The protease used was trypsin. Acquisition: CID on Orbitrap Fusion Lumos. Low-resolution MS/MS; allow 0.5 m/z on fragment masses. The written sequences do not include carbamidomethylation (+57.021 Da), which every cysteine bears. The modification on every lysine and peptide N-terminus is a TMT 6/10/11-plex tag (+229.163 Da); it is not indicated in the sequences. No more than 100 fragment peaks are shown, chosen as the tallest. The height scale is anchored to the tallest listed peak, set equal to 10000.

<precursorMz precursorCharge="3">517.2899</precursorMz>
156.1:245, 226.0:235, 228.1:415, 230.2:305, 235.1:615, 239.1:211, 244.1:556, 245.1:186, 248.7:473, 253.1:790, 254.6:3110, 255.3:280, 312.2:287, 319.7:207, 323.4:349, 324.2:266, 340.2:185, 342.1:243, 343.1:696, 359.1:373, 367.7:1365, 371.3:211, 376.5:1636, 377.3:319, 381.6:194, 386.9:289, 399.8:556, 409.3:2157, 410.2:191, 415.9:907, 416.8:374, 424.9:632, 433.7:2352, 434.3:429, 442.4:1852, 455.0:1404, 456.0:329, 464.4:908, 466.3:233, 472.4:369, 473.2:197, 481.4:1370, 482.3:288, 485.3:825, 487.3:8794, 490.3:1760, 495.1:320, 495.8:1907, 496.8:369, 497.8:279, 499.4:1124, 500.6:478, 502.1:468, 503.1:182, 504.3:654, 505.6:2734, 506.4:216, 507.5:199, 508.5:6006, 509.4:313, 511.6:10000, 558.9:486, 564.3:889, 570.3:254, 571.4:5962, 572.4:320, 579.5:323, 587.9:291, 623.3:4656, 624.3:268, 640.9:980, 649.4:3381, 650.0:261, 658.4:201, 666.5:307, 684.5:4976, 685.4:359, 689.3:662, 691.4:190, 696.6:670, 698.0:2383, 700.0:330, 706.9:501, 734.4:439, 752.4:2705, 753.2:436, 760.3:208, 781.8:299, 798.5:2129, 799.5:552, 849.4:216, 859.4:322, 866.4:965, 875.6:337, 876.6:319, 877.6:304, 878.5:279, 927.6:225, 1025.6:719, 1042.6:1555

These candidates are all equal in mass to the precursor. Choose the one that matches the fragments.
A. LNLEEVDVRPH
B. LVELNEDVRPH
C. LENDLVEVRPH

It's B: LVELNEDVRPH. How many b and y ions does each candidate match? 14 for A, 21 for B and 13 for C.

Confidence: 99%
Matched peaks: y1 (156.1) | y2 (253.1) | y3 (409.3) | y4^2 (254.6) | y5 (623.3) | y5^2 (312.2) | y6 (752.4) | y6^2 (376.5) | y7 (866.4) | y7^2 (433.7) | b2 (442.4) | b4 (684.5) | b5 (798.5) | b6 (927.6) | b6^2 (464.4) | b7 (1042.6) | b9^2 (649.4) | b10^2 (698.0) | y2-H2O (235.1) | y6-H2O^2 (367.7) | y8-H2O^2 (481.4) | b4-H2O (666.5) | y8^2 or y4-H2O (490.3) | b3 or b8^2 (571.4) | precursor-H2O^3 (511.6) | y3 13C (410.2) | y5 13C (624.3) | b4 13C (685.4) | y6 13C (753.2) | b5 13C (799.5)